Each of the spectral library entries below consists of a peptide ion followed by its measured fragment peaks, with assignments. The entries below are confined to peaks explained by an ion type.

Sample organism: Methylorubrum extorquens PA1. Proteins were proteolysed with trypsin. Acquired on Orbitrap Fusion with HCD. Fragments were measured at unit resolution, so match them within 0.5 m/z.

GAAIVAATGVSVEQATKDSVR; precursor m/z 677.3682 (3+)
```text
'129.12': 8 = b2
'157.12': 11 = y1-H2O or b4^2+
'175.21': 7 = y1
'200.03': 35 = b3
'285.14': 25 = a4
'313.15': 19 = b4
'361.18': 10 = y3
'384.21': 14 = a5
'412.13': 8 = b5
'476.40': 4 = y4
'483.19': 5 = b6
'567.11': 5 = y10^2+
'604.37': 5 = y5
'610.42': 9 = y11^2+
'688.48': 32 = y13^2+
'739.00': 28 = y14^2+
'774.57': 53 = y15^2+
'776.53': 9 = y7
'801.23': 11 = y16-H2O^2+
'810.09': 100 = y16^2+
'850.71': 10 = y17-H2O^2+
'859.69': 86 = y17^2+
'904.76': 12 = y8
'916.26': 11 = y18^2+
'1033.59': 22 = y9
'1034.69': 6 = y9 isotope
'1132.67': 4 = y10
'1219.74': 20 = y11
'1220.68': 7 = y11 isotope
'1375.71': 4 = y13
```
Reliability: high, 99%

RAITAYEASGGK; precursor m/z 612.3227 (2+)
```text
'129.21': 47 = a1
'147.14': 28 = y1
'204.03': 24 = y2
'261.16': 42 = y3
'313.29': 20 = a3
'348.16': 55 = y4
'356.26': 50 = y7^2+
'402.29': 13 = y5-NH3
'419.47': 40 = y5
'548.31': 26 = y6
'603.54': 100 = precursor-H2O^2+
'676.52': 22 = b6
'805.60': 43 = b7
'876.56': 44 = b8
'963.58': 15 = b9
'1020.51': 21 = b10
'1067.55': 21 = y11
```
Reliability: high, 99%

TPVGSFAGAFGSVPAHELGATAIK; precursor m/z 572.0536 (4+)
```text
'120.06': 100 = imm(F)
'129.12': 9 = y1-H2O
'147.15': 10 = y1
'554.57': 92 = y11^2+
'560.31': 18 = y6
'603.88': 17 = y12^2+
'673.36': 11 = y7
'675.77': 33 = y14^2+
'699.38': 8 = b8-H2O
'717.21': 15 = b8
'749.66': 21 = y15^2+
'770.42': 14 = b9-H2O
'771.46': 8 = b9-H2O isotope
'813.56': 8 = y17^2+
```
Reliability: high, 99%